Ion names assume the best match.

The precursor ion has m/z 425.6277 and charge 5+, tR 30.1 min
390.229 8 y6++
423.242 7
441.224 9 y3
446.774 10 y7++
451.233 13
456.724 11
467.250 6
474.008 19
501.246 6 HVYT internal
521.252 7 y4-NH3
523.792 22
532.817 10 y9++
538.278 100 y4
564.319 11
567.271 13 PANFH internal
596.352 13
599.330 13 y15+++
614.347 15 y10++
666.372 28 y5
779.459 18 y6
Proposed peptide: SGSPANFHVYTALLKPHER (0.90)
PTMs: none
Elemental formula: C96H146N28O27
Error: +5.1 ppm
Matched intensity: 70%
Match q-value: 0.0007
Observed mass: 2123.102 Da
Specificity: one end was not made by the enzyme

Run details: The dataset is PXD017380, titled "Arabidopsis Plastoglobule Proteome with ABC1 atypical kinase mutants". The sample is from Arabidopsis thaliana. Conditions of this sample: strain: Col-0; time: 2.5 weeks growth; medium: soil, 16 hour photoperiod. The digestion used trypsin. These spectra were measured on Q Exactive.